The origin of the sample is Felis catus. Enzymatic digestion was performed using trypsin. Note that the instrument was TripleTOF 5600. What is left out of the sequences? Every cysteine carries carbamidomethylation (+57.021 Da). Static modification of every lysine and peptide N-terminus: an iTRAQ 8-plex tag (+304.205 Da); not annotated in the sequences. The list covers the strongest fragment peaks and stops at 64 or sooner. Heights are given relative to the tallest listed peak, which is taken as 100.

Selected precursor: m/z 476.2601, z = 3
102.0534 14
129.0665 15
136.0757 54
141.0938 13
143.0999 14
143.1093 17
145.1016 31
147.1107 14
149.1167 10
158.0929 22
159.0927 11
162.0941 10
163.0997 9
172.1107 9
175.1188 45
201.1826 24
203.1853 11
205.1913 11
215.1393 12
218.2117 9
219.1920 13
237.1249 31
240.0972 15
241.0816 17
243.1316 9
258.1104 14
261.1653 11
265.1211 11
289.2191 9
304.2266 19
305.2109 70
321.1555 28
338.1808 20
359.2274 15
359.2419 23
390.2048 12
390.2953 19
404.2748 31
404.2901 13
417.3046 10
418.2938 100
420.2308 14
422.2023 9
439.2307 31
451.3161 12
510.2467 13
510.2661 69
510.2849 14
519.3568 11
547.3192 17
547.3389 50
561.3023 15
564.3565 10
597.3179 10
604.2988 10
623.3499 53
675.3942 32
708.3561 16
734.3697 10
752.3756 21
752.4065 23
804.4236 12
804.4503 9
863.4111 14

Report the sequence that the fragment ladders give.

The precursor sits at m/z 476.2601 with charge 3+, so the neutral mass is 1425.758 Da.

y ions in order from the C-terminus, measured from water plus a proton (19.018):
y1 175.1188: +156.1010 = R
y2 338.1808: +163.0620 = Y
y3 439.2307: +101.0499 = T
y4 510.2661: +71.0354 = A
y5 623.3499: +113.0838 = L/I
y6 752.4065: +129.0566 = E
From the end of the y ladder to the whole peptide (MH+): 674.36 = a gap that this step does not resolve

b ladder, starting at 1.007 for a proton, read from the N-terminus:
b1 418.2938: +417.2865 = L/I with the terminal +304.21
b2 547.3389: +129.0451 = E
b3 675.3942: +128.0553 = Q
b4 804.4503: +129.0561 = E

The spectrum is assigned to LEQEIATYR, calculated mass 1425.777 Da. The masses do not tell L from I, so that choice is not read from the ladders.

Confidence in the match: very high
Peak assignments:
ion	m/z
y_1	175.1188
y_2	338.1808
y_3	439.2307
y_4	510.2661
y_5	623.3499
y_6	752.4065
b_1	418.2938
b_2	547.3389
b_3	675.3942
b_4	804.4503
y_1-NH3	158.0929
y_2-NH3	321.1555
y_3-NH3	422.2023
y_6-H2O	734.3697
y_7-NH3	863.4111
a_1	390.2953
internal-EI-CO	215.1393
internal-EQ-H2O	240.0972
internal-EI	243.1316
internal-EQ	258.1104
immonium E	102.0534
immonium Y	136.0757
cleaved tag	305.2109